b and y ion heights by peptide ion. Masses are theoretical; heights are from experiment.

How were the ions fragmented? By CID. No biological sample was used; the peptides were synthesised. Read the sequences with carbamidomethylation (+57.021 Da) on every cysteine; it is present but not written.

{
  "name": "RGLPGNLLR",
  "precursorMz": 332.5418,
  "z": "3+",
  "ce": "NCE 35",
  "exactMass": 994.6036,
  "ions": [[175.119,200,"y1"],[201.147,130,"y3²⁺"],[212.637,50,"b4²⁺"],[214.130,20,"b2"],[241.148,80,"b5²⁺"],[258.169,80,"y4²⁺"],[288.203,290,"y2"],[298.169,160,"b6²⁺"],[327.214,1000,"b3"],[354.711,260,"b7²⁺"],[391.748,30,"y7²⁺"],[401.287,180,"y3"],[411.253,70,"b8²⁺"],[420.259,30,"y8²⁺"],[424.267,30,"b4"],[481.288,90,"b5"],[515.330,60,"y4"],[572.352,40,"y5"],[595.331,130,"b6"]]
}

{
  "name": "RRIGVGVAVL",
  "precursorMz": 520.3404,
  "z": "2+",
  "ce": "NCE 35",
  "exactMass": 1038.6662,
  "ions": [[231.170,60,"y2"],[291.695,20,"b5²⁺"],[313.210,40,"b2"],[320.206,100,"b6²⁺"],[369.740,260,"b7²⁺"],[405.259,1000,"b8²⁺"],[426.294,30,"b3"],[454.793,580,"b9²⁺"],[483.315,30,"b4"],[582.383,30,"b5"],[639.405,20,"b6"],[727.471,20,"y8"],[738.473,30,"b7"],[809.510,110,"b8"],[883.572,40,"y9"],[908.579,10,"b9"]]
}

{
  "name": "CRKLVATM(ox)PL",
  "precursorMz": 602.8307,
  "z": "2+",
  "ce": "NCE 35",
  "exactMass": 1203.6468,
  "ions": [[229.155,720,"y2"],[317.139,40,"b2"],[376.190,110,"y3"],[415.239,30,"b7²⁺"],[444.765,20,"y8²⁺"],[445.234,40,"b3"],[477.238,40,"y4"],[488.757,470,"b8²⁺"],[522.815,10,"y9²⁺"],[537.283,270,"b9²⁺"],[548.275,90,"y5"],[558.318,120,"b4"],[647.343,30,"y6"],[657.386,300,"b5"],[728.424,180,"b6"],[760.427,20,"y7"],[829.471,140,"b7"],[888.522,20,"y8"],[976.507,1000,"b8"]]
}

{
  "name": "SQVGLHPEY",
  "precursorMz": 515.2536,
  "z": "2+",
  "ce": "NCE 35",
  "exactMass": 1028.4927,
  "ions": [[182.081,90,"y1"],[216.098,490,"b2"],[315.166,220,"b3"],[372.188,30,"b4"],[408.177,180,"y3"],[424.717,140,"b8²⁺"],[471.738,30,"y8²⁺"],[485.272,120,"b5"],[545.235,180,"y4"],[622.331,150,"b6"],[658.320,70,"y5"],[715.341,730,"y6"],[719.383,10,"b7"],[814.409,1000,"y7"],[848.426,170,"b8"]]
}

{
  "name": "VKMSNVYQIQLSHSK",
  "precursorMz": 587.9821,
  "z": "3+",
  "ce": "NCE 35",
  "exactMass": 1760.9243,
  "ions": [[228.171,40,"b2"],[229.622,20,"y4²⁺"],[234.145,20,"y2"],[359.211,30,"b3"],[371.204,20,"y3"],[406.735,40,"y7²⁺"],[458.236,60,"y4"],[475.742,40,"b8²⁺"],[532.284,20,"b9²⁺"],[552.296,80,"y9²⁺"],[560.286,30,"b5"],[571.320,110,"y5"],[652.855,10,"b11²⁺"],[658.852,30,"y11²⁺"],[659.354,60,"b6"],[699.378,110,"y6"],[702.367,170,"y12²⁺"],[764.901,40,"b13²⁺"],[767.888,1000,"y13²⁺"],[808.417,30,"b14²⁺"],[812.462,70,"y7"],[822.418,30,"b7"],[831.935,30,"y14²⁺"],[940.521,30,"y8"],[950.476,50,"b8"],[1063.560,10,"b9"],[1103.584,20,"y9"]]
}

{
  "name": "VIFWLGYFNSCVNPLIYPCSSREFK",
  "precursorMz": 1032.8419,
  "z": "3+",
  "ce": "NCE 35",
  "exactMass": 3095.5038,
  "ions": [[360.228,20,"b3"],[505.740,70,"y8²⁺"],[546.307,80,"b4"],[579.325,20,"y4"],[587.271,460,"y9²⁺"],[643.814,30,"y10²⁺"],[659.392,100,"b5"],[666.357,40,"y5"],[700.356,20,"y11²⁺"],[716.413,50,"b6"],[748.882,150,"y12²⁺"],[753.389,20,"y6"],[805.903,90,"y13²⁺"],[855.438,110,"y14²⁺"],[879.476,80,"b7"],[913.420,150,"y7"],[935.453,80,"y15²⁺"],[978.969,120,"y16²⁺"],[1010.472,180,"y8"],[1026.545,10,"b8"],[1109.525,350,"y18²⁺"],[1140.588,50,"b9"],[1173.536,70,"y9"],[1191.056,170,"y19²⁺"],[1219.567,1000,"y20²⁺"],[1227.620,30,"b10"],[1276.109,210,"y21²⁺"],[1286.620,20,"y10"],[1337.651,30,"b22²⁺"],[1369.149,30,"y22²⁺"],[1387.650,30,"b11"],[1442.683,100,"y23²⁺"],[1475.706,30,"b24²⁺"],[1486.719,30,"b12"],[1496.757,20,"y12"],[1499.225,10,"y24²⁺"],[1600.762,20,"b13"],[1610.800,20,"y13"],[1923.983,60,"b16"]]
}

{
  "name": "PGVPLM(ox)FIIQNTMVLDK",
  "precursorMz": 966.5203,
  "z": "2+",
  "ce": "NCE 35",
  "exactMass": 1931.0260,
  "ions": [[375.224,135,"y3"],[464.287,27,"b5"],[474.292,108,"y4"],[605.333,54,"y5"],[611.322,81,"b6"],[661.363,54,"y11²⁺"],[706.380,108,"y6"],[734.881,54,"y12²⁺"],[758.391,108,"b7"],[820.423,216,"y7"],[839.949,1000,"y14²⁺"],[871.475,324,"b8"],[889.483,108,"y15²⁺"],[917.994,81,"y16²⁺"],[948.482,919,"y8"],[984.559,81,"b9"],[1061.566,378,"y9"],[1112.617,108,"b10"],[1174.650,189,"y10"],[1321.718,216,"y11"],[1327.708,54,"b12"],[1458.748,27,"b13"],[1468.754,108,"y12"],[1557.817,54,"b14"],[1670.901,27,"b15"],[1678.891,162,"y14"],[1785.928,81,"b16"]]
}

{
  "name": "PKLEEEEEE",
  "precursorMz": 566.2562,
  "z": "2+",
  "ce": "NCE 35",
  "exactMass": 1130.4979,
  "ions": [[226.155,130,"b2"],[277.103,150,"y2"],[339.239,80,"b3"],[363.687,30,"b6²⁺"],[406.146,140,"y3"],[428.208,90,"b7²⁺"],[468.282,260,"b4"],[492.730,930,"b8²⁺"],[517.730,190,"y8²⁺"],[535.188,260,"y4"],[597.324,370,"b5"],[664.231,120,"y5"],[726.367,420,"b6"],[793.273,60,"y6"],[855.409,780,"b7"],[906.357,200,"y7"],[984.452,1000,"b8"],[1034.452,40,"y8"]]
}

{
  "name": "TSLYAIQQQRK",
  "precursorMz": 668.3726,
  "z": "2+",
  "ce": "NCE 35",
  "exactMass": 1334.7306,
  "ions": [[302.171,80,"b3"],[303.214,180,"y2"],[400.741,50,"y6²⁺"],[431.272,240,"y3"],[436.259,160,"y7²⁺"],[465.234,90,"b4"],[517.791,910,"y8²⁺"],[536.271,180,"b5"],[559.331,590,"y4"],[574.333,820,"y9²⁺"],[595.320,60,"b10²⁺"],[617.849,230,"y10²⁺"],[649.356,130,"b6"],[687.390,940,"y5"],[777.414,40,"b7"],[800.474,870,"y6"],[871.511,1000,"y7"],[905.473,40,"b8"],[1033.531,30,"b9"],[1034.574,410,"y8"],[1147.658,50,"y9"],[1189.632,120,"b10"]]
}

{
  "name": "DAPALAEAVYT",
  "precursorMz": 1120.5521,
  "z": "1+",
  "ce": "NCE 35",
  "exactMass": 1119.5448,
  "ions": [[468.245,10,"b5"],[539.282,20,"b6"],[668.325,40,"b7"],[739.362,220,"b8"],[838.430,1000,"b9"],[934.488,60,"y9"],[1001.494,950,"b10"]]
}

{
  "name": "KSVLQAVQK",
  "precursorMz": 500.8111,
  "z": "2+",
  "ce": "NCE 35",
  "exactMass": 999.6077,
  "ions": [[147.113,70,"y1"],[216.134,40,"b2"],[223.142,10,"y4²⁺"],[275.171,80,"y2"],[314.195,20,"b6²⁺"],[315.203,30,"b3"],[374.240,70,"y3"],[393.248,20,"y7²⁺"],[428.287,110,"b4"],[436.764,120,"y8²⁺"],[445.277,190,"y4"],[556.345,140,"b5"],[573.336,190,"y5"],[627.382,160,"b6"],[686.420,410,"y6"],[726.451,370,"b7"],[785.488,340,"y7"],[854.509,310,"b8"],[872.520,1000,"y8"]]
}

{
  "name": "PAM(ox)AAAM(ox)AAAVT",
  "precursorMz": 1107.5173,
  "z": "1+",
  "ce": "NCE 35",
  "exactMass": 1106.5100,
  "ions": [[458.207,20,"b5"],[529.244,20,"b6"],[676.279,30,"b7"],[747.316,70,"b8"],[818.354,170,"b9"],[889.391,390,"b10"],[988.459,1000,"b11"]]
}